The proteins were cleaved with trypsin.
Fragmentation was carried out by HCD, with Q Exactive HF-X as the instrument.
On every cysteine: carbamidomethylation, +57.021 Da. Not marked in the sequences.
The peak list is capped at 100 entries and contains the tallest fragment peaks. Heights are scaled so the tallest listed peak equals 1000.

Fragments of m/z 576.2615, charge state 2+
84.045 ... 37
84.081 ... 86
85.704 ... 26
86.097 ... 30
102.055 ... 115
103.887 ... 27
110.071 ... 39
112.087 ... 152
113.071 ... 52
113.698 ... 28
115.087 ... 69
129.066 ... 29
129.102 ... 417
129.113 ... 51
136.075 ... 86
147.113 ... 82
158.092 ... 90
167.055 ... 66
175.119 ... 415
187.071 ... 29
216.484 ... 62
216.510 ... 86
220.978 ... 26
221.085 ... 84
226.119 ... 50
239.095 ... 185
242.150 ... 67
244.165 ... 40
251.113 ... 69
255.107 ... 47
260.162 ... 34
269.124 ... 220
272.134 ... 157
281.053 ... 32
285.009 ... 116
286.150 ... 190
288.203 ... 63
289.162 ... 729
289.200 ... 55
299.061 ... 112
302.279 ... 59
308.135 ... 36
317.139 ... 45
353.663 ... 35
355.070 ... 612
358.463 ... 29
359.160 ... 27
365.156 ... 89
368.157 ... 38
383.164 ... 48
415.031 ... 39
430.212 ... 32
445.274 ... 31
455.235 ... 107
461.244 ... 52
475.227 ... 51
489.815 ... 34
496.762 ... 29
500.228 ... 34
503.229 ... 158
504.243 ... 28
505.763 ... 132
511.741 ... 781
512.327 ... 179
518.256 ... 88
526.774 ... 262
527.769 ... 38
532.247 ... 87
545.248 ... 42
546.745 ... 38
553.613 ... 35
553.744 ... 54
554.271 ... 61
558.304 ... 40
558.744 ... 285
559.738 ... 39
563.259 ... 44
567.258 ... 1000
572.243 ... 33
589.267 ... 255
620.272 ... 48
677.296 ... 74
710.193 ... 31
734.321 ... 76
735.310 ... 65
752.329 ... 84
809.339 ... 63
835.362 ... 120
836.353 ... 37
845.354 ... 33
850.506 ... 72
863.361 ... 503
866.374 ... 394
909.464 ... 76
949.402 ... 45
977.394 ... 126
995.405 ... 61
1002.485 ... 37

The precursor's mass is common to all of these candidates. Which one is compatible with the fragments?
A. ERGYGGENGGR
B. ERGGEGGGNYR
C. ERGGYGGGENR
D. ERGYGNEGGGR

Option: C; peptide: ERGGYGGGENR. b and y ions that find a matching peak: 12 for A, 7 for B, 15 for C and 12 for D.

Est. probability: 0.99
Identified fragments: 567.258 = parent-H2O²⁺ | 511.741 = y10²⁺ | 289.162 = y2 | 863.361 = b9 | 175.119 = y1 | 866.374 = y9 | 589.267 = y6 | 269.124 = b2-NH3 | 286.150 = b2 | 503.229 = y10-NH3²⁺ | 272.134 = y2-NH3 | 112.087 = immonium R-NH3 | 977.394 = b10 | 835.362 = a9 | 102.055 = a1 | 158.092 = y1-NH3 | 532.247 = y5 | 136.075 = immonium Y | 752.329 = y7 | 734.321 = b8 | 677.296 = b7 | 735.310 = y7-NH3 | 475.227 = y4 | 129.113 = immonium R | 383.164 = b4-NH3 | 620.272 = b6 | 563.259 = b5 | 545.248 = b5-H2O | 368.157 = y7-NH3²⁺ | 84.045 = immonium E-H2O | 572.243 = y6-NH3 | 845.354 = b9-H2O | 187.071 = internal GE